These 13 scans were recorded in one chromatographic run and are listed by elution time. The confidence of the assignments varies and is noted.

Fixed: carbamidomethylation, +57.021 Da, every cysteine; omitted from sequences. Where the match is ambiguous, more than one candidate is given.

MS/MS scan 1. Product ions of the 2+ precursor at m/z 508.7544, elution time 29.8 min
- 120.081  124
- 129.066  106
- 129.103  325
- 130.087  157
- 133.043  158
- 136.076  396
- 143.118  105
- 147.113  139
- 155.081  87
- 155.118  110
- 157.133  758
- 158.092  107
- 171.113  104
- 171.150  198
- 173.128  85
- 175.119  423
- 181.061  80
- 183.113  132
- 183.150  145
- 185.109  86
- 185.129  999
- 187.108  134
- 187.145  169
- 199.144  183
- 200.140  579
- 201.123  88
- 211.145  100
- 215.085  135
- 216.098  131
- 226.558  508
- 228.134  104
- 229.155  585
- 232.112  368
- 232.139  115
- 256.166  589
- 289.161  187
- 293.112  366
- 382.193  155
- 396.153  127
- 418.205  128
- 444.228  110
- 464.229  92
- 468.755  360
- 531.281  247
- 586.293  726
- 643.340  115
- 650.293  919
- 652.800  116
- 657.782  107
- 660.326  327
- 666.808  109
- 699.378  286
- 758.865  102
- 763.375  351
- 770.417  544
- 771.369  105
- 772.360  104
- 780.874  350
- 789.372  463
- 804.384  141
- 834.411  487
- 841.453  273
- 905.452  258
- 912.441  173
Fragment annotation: 175.119 y1, 289.161 y2, 418.205 y3, 531.281 y4, 660.326 y5, 789.372 y6, 228.134 b2, 158.092 y1-NH3, 771.369 y6-H2O, 772.360 y6-NH3, 200.140 a2
Top candidate: NLEEIENR
Assignment confidence: 0.99
Chemical formula: C41H69N13O17 | Source protein: DNA repair protein RecN (CBS1_03090, A0ABX5QR33) | Position in protein: 265-272 | Taxon: Fervidobacterium changbaicum | Cleavage: one end was not made by the enzyme

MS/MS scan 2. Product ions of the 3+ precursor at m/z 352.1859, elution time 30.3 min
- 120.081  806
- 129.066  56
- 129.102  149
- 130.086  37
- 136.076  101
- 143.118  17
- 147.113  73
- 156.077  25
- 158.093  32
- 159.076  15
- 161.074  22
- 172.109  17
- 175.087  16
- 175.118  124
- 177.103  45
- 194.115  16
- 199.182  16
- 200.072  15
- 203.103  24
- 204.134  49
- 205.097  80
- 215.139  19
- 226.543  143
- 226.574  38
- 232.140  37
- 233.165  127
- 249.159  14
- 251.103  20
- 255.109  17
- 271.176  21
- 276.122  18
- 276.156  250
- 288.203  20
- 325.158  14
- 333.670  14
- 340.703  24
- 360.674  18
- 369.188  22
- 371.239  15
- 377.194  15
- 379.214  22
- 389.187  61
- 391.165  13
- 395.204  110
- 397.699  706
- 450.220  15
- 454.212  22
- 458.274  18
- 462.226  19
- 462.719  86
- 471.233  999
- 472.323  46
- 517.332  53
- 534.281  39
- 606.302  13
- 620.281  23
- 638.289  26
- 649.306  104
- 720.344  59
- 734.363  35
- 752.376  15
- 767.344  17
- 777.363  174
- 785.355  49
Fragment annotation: 175.118 y1, 232.140 y2, 395.204 y3, 276.156 y4^2, 333.670 y5^2, 369.188 y6^2, 397.699 y7^2, 471.233 y8^2, 158.093 y1-NH3, 377.194 y3-H2O, 534.281 y4-NH3, 649.306 y5-NH3, 325.158 y5-NH3^2, 720.344 y6-NH3, 360.674 y6-NH3^2, 777.363 y7-NH3, 389.187 y7-NH3^2, 462.226 y8-H2O^2, 462.719 y8-NH3^2, 233.165 a2, 129.066 internal GA, 177.103 internal FG-CO, 205.097 internal FG, 120.081 F immonium, 136.076 Y immonium
Top candidate: IFGADRYGR
Assignment confidence: 0.99
Chemical formula: C47H71N15O13 | Source protein: ABC transporter permease (CBS1_06685, A0ABX5QSN2) | Position in protein: 346-354 | Taxon: Fervidobacterium changbaicum | Cleavage: one end was not made by the enzyme

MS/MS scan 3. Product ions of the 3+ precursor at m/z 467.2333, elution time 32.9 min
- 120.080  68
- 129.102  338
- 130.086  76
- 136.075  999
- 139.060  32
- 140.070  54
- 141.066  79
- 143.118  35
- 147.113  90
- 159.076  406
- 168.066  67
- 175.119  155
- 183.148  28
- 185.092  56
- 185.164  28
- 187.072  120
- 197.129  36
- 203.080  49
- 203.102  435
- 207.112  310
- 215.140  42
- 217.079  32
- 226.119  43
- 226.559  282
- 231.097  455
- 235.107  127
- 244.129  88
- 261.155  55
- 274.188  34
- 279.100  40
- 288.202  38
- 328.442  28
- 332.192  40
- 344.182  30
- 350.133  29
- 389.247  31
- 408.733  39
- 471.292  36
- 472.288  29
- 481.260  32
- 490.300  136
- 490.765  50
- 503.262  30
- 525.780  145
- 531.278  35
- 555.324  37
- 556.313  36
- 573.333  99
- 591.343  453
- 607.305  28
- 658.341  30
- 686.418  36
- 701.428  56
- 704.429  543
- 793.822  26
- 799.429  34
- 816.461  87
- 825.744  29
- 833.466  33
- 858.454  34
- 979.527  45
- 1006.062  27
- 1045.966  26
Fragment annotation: 147.113 y1, 261.155 y2, 332.192 y3, 573.333 y5, 701.428 y6, 816.461 y7, 408.733 y7^2, 979.527 y8, 525.780 y9^2, 607.305 y10^2, 187.072 b2, 350.133 b3, 129.102 y1-H2O, 130.086 y1-NH3, 244.129 y2-NH3, 556.313 y5-NH3, 799.429 y7-NH3, 481.260 y8-H2O^2, 159.076 a2, 136.075 Y immonium
Top candidate: DAYAYDKLQANK
Assignment confidence: 0.99
Chemical formula: C62H94N16O21 | Source protein: Ig-like domain (Group 3) (CBS1_04245, A0ABX5QRR5) | Position in protein: 583-594 | Taxon: Fervidobacterium changbaicum | Cleavage: one end was not made by the enzyme

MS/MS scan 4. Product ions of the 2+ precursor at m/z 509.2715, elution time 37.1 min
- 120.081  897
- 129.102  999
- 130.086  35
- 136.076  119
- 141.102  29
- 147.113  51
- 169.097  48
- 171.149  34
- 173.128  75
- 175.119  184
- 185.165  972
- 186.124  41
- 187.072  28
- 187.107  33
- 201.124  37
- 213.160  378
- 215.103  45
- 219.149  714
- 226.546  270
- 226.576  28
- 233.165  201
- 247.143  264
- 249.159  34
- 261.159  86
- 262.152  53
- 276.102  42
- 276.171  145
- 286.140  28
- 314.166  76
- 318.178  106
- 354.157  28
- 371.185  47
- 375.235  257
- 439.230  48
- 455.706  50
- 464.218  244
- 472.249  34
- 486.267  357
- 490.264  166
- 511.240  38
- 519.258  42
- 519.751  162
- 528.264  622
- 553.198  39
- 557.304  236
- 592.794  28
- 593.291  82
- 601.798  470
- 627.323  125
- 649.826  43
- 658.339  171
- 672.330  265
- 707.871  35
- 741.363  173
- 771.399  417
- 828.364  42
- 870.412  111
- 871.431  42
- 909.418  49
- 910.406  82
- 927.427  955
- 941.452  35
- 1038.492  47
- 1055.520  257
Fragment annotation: 147.113 y1, 261.159 y3, 318.178 y4, 486.267 y6, 557.304 y7, 672.330 y8, 771.399 y9, 247.143 b2, 871.431 b10, 129.102 y1-H2O, 130.086 y1-NH3, 186.124 y2-H2O, 187.107 y2-NH3, 219.149 a2, 286.140 internal VDA, 120.081 F immonium
Top candidate: FVVDAPAGGGK
Assignment confidence: 0.99
Chemical formula: C46H72N12O14 | Source protein: L-lysine 2,3-aminomutase (ablA, A0ABX5QU99) | Position in protein: 329-339 | Taxon: Fervidobacterium changbaicum | Cleavage: one end was not made by the enzyme

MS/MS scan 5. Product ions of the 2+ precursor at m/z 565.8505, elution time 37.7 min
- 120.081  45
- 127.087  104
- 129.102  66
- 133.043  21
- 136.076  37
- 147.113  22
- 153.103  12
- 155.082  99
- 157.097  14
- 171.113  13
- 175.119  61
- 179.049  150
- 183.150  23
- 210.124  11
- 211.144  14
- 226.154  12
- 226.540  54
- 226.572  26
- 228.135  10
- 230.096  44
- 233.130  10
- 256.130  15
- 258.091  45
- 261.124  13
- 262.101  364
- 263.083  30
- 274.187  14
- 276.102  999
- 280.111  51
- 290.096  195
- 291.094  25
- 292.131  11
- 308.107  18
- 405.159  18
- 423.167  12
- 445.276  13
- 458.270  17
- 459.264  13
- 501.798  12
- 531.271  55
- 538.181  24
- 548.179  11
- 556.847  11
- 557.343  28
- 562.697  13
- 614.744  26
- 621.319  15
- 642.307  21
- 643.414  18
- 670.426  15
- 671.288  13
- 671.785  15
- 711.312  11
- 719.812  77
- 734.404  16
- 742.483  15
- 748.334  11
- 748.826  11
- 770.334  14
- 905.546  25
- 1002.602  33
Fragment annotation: 147.113 y1, 445.276 y5, 643.414 y7, 742.483 y8, 905.546 y9, 1002.602 y10, 501.798 y10^2, 226.154 b2, 129.102 y1-H2O, 556.847 precursor-H2O^2, 557.343 precursor-NH3^2, 136.076 Y immonium
Top candidate: KPYVVVLGGAK
Assignment confidence: 0.80

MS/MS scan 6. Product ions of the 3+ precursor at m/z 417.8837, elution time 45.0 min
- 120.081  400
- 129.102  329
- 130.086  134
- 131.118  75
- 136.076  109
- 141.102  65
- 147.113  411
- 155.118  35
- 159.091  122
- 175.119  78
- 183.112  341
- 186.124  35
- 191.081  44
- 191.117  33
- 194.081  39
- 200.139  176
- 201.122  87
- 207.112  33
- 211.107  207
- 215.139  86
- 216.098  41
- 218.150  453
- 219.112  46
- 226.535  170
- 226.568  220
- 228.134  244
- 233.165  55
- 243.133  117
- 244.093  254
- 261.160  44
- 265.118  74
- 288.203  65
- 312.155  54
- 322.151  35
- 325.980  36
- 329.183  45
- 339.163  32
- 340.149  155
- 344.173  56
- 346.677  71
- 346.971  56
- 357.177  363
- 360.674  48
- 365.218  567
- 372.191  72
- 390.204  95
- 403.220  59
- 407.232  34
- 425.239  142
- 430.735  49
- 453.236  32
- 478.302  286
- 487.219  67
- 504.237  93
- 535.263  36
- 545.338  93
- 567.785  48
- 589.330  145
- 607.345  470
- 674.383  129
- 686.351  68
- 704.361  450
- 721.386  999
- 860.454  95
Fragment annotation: 175.119 y1, 288.203 y2, 545.338 y4, 674.383 y5, 860.454 y6, 430.735 y6^2, 329.183 y5-NH3^2, 567.785 y8-H2O^2, 211.107 b2-H2O, 201.122 a2, 136.076 Y immonium, 159.091 W immonium
Top candidate: VEYWEKELR
Assignment confidence: 0.65

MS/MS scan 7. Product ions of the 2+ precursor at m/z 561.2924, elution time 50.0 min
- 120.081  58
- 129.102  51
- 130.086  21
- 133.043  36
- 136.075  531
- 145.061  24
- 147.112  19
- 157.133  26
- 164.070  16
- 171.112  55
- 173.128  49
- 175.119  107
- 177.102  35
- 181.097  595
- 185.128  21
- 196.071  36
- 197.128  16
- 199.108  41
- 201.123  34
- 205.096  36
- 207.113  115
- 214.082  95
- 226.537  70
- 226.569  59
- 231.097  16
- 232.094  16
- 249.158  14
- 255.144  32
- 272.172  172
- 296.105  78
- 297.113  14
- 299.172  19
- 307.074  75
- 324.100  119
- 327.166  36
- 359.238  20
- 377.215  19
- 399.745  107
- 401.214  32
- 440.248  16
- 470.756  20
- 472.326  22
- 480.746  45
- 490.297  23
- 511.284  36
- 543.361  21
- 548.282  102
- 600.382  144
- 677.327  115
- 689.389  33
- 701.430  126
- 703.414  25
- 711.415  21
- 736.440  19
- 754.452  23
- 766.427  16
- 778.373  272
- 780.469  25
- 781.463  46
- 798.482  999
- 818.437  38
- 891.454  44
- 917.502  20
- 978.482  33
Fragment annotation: 175.119 y1, 359.238 y3, 472.326 y4, 543.361 y5, 600.382 y6, 701.430 y7, 798.482 y8, 399.745 y8^2, 324.100 b2, 780.469 y8-H2O, 781.463 y8-NH3, 470.756 y9-H2O^2, 296.105 a2, 157.133 internal AL-CO, 171.112 internal PT-CO, 181.097 internal PT-H2O, 185.128 internal AL, 199.108 internal PT, 327.166 internal PTGA, 440.248 internal PTGAL, 511.284 internal PTGALA, 133.043 C(cam) immonium, 136.075 Y immonium
Top candidate: YCPTGALAIR
Assignment confidence: 0.99
Chemical formula: C49H80N14O14S | Source protein: 4Fe-4S dicluster domain-containing protein (CBS1_01710, A0ABX5QQC3) | Position in protein: 196-205 | Taxon: Fervidobacterium changbaicum | Cleavage: one end was not made by the enzyme

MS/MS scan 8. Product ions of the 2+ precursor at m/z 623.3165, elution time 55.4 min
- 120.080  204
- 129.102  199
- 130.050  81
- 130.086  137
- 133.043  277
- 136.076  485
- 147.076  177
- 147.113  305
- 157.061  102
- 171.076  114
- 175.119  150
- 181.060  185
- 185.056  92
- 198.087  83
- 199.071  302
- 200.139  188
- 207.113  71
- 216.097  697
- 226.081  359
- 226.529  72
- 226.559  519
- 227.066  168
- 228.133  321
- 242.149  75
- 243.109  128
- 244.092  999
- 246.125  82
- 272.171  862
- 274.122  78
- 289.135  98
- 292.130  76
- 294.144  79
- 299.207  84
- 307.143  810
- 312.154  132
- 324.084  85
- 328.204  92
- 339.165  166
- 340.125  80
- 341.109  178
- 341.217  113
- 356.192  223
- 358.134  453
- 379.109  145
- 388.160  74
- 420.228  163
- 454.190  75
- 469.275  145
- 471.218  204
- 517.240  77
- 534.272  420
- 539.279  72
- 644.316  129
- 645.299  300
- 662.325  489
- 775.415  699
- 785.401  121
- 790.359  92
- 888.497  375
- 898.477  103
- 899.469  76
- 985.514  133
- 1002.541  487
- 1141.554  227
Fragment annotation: 147.113 y1, 307.143 y2, 420.228 y3, 534.272 y4, 662.325 y5, 775.415 y6, 888.497 y7, 1002.541 y8, 244.092 b2, 358.134 b3, 471.218 b4, 129.102 y1-H2O, 130.086 y1-NH3, 289.135 y2-H2O, 517.240 y4-NH3, 645.299 y5-NH3, 985.514 y8-NH3, 226.081 b2-H2O, 227.066 b2-NH3, 340.125 b3-H2O, 341.109 b3-NH3, 454.190 b4-NH3, 216.097 a2, 200.139 internal NL-CO, 228.133 internal NL, 242.149 internal LQ, 243.109 internal QN, 246.125 internal IC-CO, 274.122 internal IC, 341.217 internal NLL, 356.192 internal LQN, 469.275 internal NLLQ, 133.043 C(cam) immonium
Top candidate: NENLLQNICK
Assignment confidence: 0.99
Chemical formula: C51H88N16O18S | Source protein: Diguanylate cyclase (CBS1_03215, A0ABX5QQU9) | Position in protein: 173-182 | Taxon: Fervidobacterium changbaicum | Cleavage: one end was not made by the enzyme

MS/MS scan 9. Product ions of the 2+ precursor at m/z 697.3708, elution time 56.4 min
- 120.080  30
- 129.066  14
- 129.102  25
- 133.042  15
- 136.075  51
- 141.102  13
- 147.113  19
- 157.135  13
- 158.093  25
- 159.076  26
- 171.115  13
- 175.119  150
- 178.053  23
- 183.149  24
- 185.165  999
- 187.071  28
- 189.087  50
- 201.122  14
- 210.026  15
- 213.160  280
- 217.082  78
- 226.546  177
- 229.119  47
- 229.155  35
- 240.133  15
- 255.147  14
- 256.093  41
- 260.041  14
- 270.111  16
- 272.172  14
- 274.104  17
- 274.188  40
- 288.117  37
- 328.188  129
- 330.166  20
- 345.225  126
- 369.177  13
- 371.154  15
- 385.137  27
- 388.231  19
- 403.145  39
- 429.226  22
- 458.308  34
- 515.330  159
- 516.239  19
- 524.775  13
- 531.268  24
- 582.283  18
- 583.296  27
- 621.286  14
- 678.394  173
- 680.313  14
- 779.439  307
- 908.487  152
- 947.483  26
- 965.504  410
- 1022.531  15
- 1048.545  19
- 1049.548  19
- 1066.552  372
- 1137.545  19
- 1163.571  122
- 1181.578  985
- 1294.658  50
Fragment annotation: 175.119 y1, 274.188 y2, 345.225 y3, 458.308 y4, 515.330 y5, 678.394 y6, 779.439 y7, 908.487 y8, 965.504 y9, 1066.552 y10, 1181.578 y11, 1294.658 y12, 213.160 b2, 328.188 b3, 158.093 y1-NH3, 1048.545 y10-H2O, 524.775 y10-H2O^2, 1163.571 y11-H2O, 582.283 y11-H2O^2, 185.165 a2, 159.076 internal TG, 187.071 internal GE, 189.087 internal DT-CO, 201.122 internal ID-CO, 217.082 internal DT, 229.119 internal ID, 256.093 internal DTG-H2O, 270.111 internal TGE-H2O, 274.104 internal DTG, 288.117 internal TGE, 330.166 internal IDT, 403.145 internal DTGE, 136.075 Y immonium, 1049.548 y10-H2O 13C
Top candidate: VIDTGETYGIAVR
Assignment confidence: 0.99
Chemical formula: C61H100N16O21 | Source protein: Basic amino acid ABC transporter substrate-binding protein (CBS1_03555, A0ABX5QR36) | Position in protein: 206-218 | Taxon: Fervidobacterium changbaicum | Cleavage: one end was not made by the enzyme

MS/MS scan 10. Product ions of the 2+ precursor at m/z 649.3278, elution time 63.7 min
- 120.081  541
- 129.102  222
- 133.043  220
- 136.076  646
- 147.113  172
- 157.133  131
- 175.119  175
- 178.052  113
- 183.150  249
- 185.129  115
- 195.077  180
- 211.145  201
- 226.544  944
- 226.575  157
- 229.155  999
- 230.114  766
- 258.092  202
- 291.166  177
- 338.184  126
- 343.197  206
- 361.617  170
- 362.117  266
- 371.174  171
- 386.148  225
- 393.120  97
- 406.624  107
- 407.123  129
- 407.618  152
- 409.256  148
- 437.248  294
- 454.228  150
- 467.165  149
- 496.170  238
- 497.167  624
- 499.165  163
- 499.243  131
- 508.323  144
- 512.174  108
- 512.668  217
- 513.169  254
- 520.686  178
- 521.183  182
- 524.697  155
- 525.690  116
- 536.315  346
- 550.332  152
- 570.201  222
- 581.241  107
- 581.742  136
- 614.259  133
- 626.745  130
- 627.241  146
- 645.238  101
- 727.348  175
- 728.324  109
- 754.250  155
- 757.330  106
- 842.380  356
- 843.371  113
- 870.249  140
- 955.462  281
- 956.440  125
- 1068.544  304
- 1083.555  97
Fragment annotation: 147.113 y1, 291.166 y3, 454.228 y4, 614.259 y5, 727.348 y6, 842.380 y7, 955.462 y8, 1068.544 y9, 230.114 b2, 343.197 b3, 129.102 y1-H2O, 133.043 C(cam) immonium, 136.076 Y immonium
Top candidate: TQLIDLCYSGK
Assignment confidence: 0.99
Chemical formula: C56H92N14O19S | Source protein: Probable butyrate kinase (buk, A0ABX5QPX2) | Position in protein: 220-230 | Taxon: Fervidobacterium changbaicum | Cleavage: one end was not made by the enzyme

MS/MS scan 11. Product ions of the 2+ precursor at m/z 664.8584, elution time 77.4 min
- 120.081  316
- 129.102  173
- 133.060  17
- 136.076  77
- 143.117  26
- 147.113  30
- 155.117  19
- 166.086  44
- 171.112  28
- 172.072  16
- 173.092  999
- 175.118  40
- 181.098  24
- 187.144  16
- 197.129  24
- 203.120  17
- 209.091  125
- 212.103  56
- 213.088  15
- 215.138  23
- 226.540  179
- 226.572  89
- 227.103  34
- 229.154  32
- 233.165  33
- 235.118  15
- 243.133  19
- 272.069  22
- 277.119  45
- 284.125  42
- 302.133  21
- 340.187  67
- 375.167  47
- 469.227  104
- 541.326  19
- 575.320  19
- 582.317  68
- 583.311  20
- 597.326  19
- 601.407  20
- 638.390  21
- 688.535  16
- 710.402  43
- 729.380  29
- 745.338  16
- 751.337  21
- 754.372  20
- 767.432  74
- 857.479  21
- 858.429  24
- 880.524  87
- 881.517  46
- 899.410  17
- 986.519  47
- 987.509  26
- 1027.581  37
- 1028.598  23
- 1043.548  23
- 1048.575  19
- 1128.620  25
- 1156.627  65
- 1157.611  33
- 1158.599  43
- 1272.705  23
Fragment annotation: 173.092 y2, 302.133 y3, 1158.599 y10, 171.112 b2, 638.390 b6, 767.432 b7, 880.524 b8, 1027.581 b9, 1156.627 b10, 284.125 y3-H2O, 143.117 a2, 209.091 internal PE-H2O, 215.138 internal EI-CO, 227.103 internal PE, 243.133 internal EI, 277.119 internal FE, 340.187 internal PEI, 469.227 internal PEIE, 582.317 internal PEIEI, 729.380 internal PEIEIF, 120.081 F immonium
Top candidate: GIKPEIEIFEPG
Assignment confidence: 0.99
Chemical formula: C62H97N13O19 | Source protein: 3-keto-5-aminohexanoate cleavage protein (CBS1_00040, A0ABX5QU47) | Position in protein: 136-147 | Taxon: Fervidobacterium changbaicum | Cleavage: one end was not made by the enzyme

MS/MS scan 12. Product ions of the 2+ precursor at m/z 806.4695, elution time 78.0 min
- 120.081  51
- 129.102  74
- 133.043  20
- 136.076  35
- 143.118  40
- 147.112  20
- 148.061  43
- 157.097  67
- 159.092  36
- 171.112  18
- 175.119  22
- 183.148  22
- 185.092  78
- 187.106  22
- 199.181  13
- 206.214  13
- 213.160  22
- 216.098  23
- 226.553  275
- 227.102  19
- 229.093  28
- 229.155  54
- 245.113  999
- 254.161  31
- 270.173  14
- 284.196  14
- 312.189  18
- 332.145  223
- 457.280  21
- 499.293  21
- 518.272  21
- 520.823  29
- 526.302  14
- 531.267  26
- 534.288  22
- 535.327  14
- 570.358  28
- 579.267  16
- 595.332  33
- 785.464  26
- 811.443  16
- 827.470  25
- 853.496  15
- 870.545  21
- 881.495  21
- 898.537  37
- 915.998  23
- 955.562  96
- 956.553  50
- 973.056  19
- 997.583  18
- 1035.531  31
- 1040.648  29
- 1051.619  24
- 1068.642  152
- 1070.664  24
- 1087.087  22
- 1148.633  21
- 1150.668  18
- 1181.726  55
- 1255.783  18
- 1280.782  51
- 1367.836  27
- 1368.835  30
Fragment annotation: 148.061 y1, 245.113 y2, 332.145 y3, 457.280 b5, 570.358 b6, 785.464 b8, 898.537 b9, 955.562 b10, 1068.642 b11, 1181.726 b12, 1280.782 b13, 1367.836 b14, 227.102 y2-H2O, 312.189 b3-NH3, 881.495 b9-NH3, 1051.619 b11-NH3, 526.302 b11-NH3^2, 870.545 a9, 1040.648 a11, 143.118 internal GI-CO, 157.097 internal SP-CO, 171.112 internal GI, 185.092 internal SP, 187.106 internal VS, 213.160 internal IV, 216.098 internal TN, 284.196 internal IGI, 1368.835 b14 13C
Top candidate: IKSAGITNIGIIVSPE
Assignment confidence: 0.99
Chemical formula: C72H126N18O23 | Source protein: Glucose-1-phosphate thymidylyltransferase (CBS1_06870, A0ABX5QT57) | Position in protein: 41-56 | Taxon: Fervidobacterium changbaicum | Cleavage: one end was not made by the enzyme

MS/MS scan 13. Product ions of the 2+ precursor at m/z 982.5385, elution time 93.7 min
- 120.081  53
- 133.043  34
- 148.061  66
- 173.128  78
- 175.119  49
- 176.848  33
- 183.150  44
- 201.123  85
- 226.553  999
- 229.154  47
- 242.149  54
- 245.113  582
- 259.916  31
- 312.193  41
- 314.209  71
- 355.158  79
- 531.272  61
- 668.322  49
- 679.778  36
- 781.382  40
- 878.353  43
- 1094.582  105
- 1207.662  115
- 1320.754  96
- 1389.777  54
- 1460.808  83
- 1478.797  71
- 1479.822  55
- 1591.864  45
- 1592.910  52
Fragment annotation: 148.061 y1, 245.113 y2, 201.123 b2, 314.209 b3, 1094.582 b10, 1207.662 b11, 1320.754 b12, 1478.797 b14, 355.158 y3-H2O, 1389.777 b13-H2O, 1460.808 b14-H2O, 173.128 a2, 242.149 internal IQ
Top candidate: SILITDSNHIILSAIQPE
Assignment confidence: 0.90
Chemical formula: C87H146N22O29 | Source protein: Putative regulatory protein CBS1_07360 (CBS1_07360, A0ABX5QTU3) | Position in protein: 53-70 | Taxon: Fervidobacterium changbaicum | Cleavage: one end was not made by the enzyme

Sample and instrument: The sample was sourced from Fervidobacterium changbaicum. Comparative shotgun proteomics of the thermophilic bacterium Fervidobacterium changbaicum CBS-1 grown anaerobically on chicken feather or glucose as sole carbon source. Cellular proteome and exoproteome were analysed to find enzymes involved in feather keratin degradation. Bead-beating protein extraction, short SDS-PAGE migration, single band excision, cysteine alkylation, trypsin digestion; Exploris 480 data-dependent acquisition, label-free spectral counting. Sample details: strain: CBS-1; genome: CP026721. Digestion of the proteins employed trypsin. The data come from Orbitrap Exploris 480.